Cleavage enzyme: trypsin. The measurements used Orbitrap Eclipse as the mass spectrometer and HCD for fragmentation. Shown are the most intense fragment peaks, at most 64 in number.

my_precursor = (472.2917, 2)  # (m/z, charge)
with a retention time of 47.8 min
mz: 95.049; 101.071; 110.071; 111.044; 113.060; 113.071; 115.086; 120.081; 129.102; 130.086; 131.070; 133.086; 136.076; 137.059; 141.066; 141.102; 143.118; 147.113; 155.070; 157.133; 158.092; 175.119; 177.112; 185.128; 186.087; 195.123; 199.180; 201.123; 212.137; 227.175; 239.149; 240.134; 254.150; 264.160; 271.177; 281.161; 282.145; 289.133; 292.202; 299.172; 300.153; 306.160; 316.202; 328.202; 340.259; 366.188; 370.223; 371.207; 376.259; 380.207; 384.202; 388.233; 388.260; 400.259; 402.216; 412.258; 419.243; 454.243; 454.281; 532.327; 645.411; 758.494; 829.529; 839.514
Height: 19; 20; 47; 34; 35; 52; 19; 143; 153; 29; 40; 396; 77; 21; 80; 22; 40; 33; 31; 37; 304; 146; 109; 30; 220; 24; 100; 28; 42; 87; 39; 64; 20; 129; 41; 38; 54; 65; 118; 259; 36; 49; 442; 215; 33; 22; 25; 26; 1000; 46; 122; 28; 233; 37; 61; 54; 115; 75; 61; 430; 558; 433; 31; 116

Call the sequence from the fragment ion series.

In neutral form, the 2+ precursor at m/z 472.2917 has a mass of 942.569 Da.

y ladder, starting at 19.018 for water plus a proton, read from the C-terminus:
y1 175.119: +156.101 = R
y2 306.160: +131.041 = M
y3 419.243: +113.083 = L/I
y4 532.327: +113.084 = L/I
y5 645.411: +113.084 = L/I
y6 758.494: +113.083 = L/I
y7 829.529: +71.035 = A
The gap from the last y ion to the whole peptide (MH+) is 114.05, which corresponds to N

b series read N-terminus first; origin at a proton (1.007):
b2 186.087: +185.080 = maybe A + N, or G + Q; order not shown
b3 299.172: +113.085 = L/I
b4 412.258: +113.086 = L/I

Assigned peptide NALIILMR, theoretical mass 942.568 Da. The masses do not tell L from I, so that choice is not read from the ladders.

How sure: 0.99
Assignments:
158.09 → a2
175.12 → y1
186.09 → b2
271.18 → a3
281.16 → b3-H2O
282.15 → b3-NH3
289.13 → y2-NH3
299.17 → b3
306.16 → y2
340.26 → internal-LII
402.22 → y3-NH3
412.26 → b4
419.24 → y3
532.33 → y4
645.41 → y5
758.49 → y6
829.53 → y7